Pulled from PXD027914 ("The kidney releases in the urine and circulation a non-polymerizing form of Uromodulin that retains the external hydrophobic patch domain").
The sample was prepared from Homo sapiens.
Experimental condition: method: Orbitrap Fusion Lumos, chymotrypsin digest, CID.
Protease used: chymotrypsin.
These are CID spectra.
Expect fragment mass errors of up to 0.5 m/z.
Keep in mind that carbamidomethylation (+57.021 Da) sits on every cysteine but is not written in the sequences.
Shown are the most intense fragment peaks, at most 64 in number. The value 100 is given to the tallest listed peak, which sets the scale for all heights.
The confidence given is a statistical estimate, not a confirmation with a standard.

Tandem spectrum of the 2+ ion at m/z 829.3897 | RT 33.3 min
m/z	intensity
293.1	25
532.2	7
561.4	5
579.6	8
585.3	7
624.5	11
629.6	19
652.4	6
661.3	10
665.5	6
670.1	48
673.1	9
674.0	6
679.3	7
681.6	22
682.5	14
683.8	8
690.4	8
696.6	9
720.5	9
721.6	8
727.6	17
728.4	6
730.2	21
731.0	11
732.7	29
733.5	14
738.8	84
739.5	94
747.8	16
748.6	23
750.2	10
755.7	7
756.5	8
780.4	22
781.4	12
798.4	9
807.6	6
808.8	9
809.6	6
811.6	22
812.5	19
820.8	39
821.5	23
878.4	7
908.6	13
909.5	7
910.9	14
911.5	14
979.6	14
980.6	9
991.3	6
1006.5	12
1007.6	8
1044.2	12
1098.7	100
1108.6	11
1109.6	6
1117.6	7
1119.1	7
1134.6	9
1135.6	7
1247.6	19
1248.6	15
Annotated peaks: y5 (652.4); y6 +K (780.4); y7 +K (908.6); y8 +A (979.6); y9 +E (1108.6); y11 2+ +TE (670.1); y12 2+ +D (727.6); b6 (679.3); b7 +A (750.2); b8 +K (878.4); b9 +K (1006.5); b10 +Q (1134.6); b11 +I (1247.6); b11 2+ (624.5); b12 2+ +N (681.6); b13 2+ +D (738.8); b5-H2O (532.2); b6-H2O (661.3); b10-NH3 (1117.6); precursor-H2O 2+ (820.8); y6 13C (781.4); y7 13C (909.5); y8 13C (980.6); b9 13C (1007.6); y9 13C (1109.6); b10 13C (1135.6); b11 13C (1248.6)
Suggested sequence: FGDTEEAKKQINDY, probability 99%
Mods: none
Formula: C72H108N18O27
Precursor mass error: +1.0 ppm
Explained intensity: 42%
Bond coverage: 11 of 13
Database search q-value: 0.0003
Protein: Alpha-1-antitrypsin (SERPINA1, P01009)
Residues: 171-184
Species: Homo sapiens
Observed mass: 1656.765 Da
Termini: one end was not made by the enzyme
Order taken from the database: F1-G2, T4-E5